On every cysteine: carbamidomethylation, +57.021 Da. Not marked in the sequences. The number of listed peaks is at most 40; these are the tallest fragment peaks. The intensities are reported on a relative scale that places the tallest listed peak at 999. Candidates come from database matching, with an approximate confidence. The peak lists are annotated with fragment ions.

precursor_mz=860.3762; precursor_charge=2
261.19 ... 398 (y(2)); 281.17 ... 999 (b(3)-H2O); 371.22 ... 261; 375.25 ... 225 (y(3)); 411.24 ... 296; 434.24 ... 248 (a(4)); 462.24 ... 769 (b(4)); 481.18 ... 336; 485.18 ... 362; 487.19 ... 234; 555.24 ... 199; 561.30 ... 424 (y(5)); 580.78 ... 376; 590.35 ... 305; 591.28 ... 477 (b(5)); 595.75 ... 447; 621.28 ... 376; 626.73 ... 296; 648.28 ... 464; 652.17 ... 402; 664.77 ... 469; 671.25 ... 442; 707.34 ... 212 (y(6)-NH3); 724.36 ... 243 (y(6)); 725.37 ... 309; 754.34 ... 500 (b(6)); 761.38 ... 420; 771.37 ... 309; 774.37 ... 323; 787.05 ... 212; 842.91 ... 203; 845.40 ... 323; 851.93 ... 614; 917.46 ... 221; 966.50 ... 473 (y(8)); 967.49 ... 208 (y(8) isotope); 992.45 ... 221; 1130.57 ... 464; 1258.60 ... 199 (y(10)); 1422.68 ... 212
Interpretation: SPNYEYEIYDANNK
Confidence in the match: almost certain
Could also be: none found
Mods: none; Theoretical neutral mass: 1718.7424 Da; Mass error: -2.6 ppm; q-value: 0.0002; Source protein: Aminopeptidase Y (APE3, P37302); Position in protein: 391-404; Protein's organism: Saccharomyces cerevisiae; Cleavage: one end was not made by the enzyme

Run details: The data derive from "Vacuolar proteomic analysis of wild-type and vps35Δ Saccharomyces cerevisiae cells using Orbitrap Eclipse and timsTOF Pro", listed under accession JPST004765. The material is from Saccharomyces cerevisiae. Conditions of this sample: strain: BY4741; material: isolated vacuoles; genotype: wild type; time: stationary phase. Proteolysis was carried out with trypsin. Fragment tolerance: 0.5 m/z.